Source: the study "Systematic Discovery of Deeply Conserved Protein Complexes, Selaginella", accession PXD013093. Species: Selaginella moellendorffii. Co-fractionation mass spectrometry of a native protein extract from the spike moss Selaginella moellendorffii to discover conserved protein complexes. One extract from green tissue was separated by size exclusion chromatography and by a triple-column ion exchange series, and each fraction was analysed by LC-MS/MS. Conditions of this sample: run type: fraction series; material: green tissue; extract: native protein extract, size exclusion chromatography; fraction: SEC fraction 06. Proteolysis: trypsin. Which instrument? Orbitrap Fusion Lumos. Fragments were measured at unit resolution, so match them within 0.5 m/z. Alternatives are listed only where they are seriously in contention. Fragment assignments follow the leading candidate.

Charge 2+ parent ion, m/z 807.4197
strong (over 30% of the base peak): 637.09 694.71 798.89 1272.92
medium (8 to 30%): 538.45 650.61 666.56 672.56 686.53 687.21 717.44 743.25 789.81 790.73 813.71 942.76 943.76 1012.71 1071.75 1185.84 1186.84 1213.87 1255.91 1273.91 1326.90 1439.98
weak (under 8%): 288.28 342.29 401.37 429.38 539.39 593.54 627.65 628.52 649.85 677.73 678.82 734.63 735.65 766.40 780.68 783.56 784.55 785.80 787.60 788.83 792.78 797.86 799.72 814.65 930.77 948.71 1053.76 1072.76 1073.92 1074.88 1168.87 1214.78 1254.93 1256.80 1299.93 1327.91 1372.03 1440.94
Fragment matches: 288.28 -> y2+ | 538.45 -> y4+ | 666.56 -> y5+ | 813.71 -> y6+ | 942.76 -> y7+ | 1071.75 -> y8+ | 1185.84 -> y9+ | 593.54 -> y9++ | 1272.92 -> y10+ | 637.09 -> y10++ | 1372.03 -> y11+ | 686.53 -> y11++ | 743.25 -> y12++ | 342.29 -> b3+ | 429.38 -> b4+ | 672.56 -> b6+ | 948.71 -> b8+ | 1213.87 -> b10+ | 1326.90 -> b11+ | 1439.98 -> b12+ | 1053.76 -> y8-H2O+ | 1168.87 -> y9-NH3+ | 1254.93 -> y10-H2O+ | 1255.91 -> y10-NH3+ | 783.56 -> b7-H2O+ | 784.55 -> b7-NH3+ | 930.77 -> b8-H2O+ | 798.89 -> parent-H2O++ | 539.39 -> y4+ isotope | 814.65 -> y6+ isotope | 943.76 -> y7+ isotope | 1072.76 -> y8+ isotope | 1186.84 -> y9+ isotope | 1214.78 -> b10+ isotope | 1256.80 -> y10-NH3+ isotope | 1273.91 -> y10+ isotope | 1327.91 -> b11+ isotope | 1440.94 -> b12+ isotope
ID: [Acetyl]-SLVSNEEFQHILR [0.99]
Mods: acetylation on the N-terminus
Chemical formula: C71H112N20O23
Calculated mass: 1612.8209 Da
Mass error: +2.4 ppm
Share of listed intensity explained: 65%
Precursor neutral mass: 1612.825 Da
Residues whose order the peaks leave open: none